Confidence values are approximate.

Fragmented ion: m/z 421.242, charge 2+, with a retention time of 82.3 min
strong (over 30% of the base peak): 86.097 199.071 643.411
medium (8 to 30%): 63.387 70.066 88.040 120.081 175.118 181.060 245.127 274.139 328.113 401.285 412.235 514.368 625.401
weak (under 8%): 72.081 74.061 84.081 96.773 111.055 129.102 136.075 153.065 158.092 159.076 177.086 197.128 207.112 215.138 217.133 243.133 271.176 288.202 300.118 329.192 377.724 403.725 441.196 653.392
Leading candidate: PVLEDLR (35%); or VPLEDLR (25%)
Annotation (top candidate): 70.066 [imm(P)], 72.081 [imm(V)], 86.097 [imm(L/I)], 88.040 [imm(D)], 158.092 [y1-NH3+], 175.118 [y1+], 197.128 [b2+], 271.176 [y2-NH3+], 288.202 [y2+], 412.235 [precursor-H2O++]

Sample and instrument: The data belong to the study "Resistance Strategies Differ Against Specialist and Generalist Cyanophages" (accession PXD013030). Recorded for this sample: organism: Synechococcus; treatment: cyanophage infection. Digested with trypsin. Setup: Q Exactive, HCD.